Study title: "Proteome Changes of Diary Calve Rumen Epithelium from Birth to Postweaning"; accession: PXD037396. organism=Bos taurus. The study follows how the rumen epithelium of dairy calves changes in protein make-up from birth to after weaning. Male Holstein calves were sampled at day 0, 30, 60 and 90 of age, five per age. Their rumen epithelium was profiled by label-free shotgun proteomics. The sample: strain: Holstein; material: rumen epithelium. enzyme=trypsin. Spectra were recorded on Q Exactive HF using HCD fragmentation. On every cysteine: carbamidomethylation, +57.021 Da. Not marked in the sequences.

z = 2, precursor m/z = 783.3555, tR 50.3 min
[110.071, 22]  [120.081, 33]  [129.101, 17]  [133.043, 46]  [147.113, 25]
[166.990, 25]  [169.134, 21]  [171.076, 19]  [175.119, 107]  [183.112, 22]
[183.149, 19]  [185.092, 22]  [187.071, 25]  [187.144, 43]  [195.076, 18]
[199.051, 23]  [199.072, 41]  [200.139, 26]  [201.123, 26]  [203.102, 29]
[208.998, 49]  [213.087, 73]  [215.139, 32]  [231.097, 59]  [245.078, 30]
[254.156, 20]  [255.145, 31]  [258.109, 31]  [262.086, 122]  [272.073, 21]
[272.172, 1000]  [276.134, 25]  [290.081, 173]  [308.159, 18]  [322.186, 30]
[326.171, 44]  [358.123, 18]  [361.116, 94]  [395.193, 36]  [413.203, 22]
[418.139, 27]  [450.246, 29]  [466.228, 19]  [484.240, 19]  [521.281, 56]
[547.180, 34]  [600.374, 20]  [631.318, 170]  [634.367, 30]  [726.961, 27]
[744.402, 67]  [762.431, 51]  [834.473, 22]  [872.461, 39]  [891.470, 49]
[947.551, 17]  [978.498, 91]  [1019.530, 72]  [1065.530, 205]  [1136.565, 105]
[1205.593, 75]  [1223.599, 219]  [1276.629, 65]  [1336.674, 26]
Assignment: CEAGEFQLPFDPR (99%)
Elemental formula: C69H100N18O22S
Calculated mass: 1564.6980 Da
Mass error: -1.0 ppm
Matched intensity: 58%
Cleavages seen: 9 of 12
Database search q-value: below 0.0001
Protein: Protein-glutamine gamma-glutamyltransferase K (TGM1, F1MBB7)
Order not shown by the fragments: C1-E2, P9-D11
Peaks accounted for: 120.08 F immonium, 133.04 a1, 175.12 y1, 185.09 DP-28 internal, 187.07 GE internal, 213.09 DP internal, 255.15 y2-17, 258.11 EAG internal, 262.09 a2, 272.07 b2-18, 272.17 y2, 276.13 FQ internal, 290.08 b2, 361.12 b3, 418.14 b4, 547.18 b5, 631.32 y5, 744.40 y6, 872.46 y7, 1019.53 y8, 1205.59 y10, 1276.63 y11
Probably mixed in: ETISASSEQLAQFR [z=2] - 231.10 b2, 322.19 y2, 450.25 y3, 521.28 y4, 634.37 y5, 891.47 y7, 978.50 y8, 1065.53 y9, 1136.57 y10, 1223.60 y11, 1336.67 y12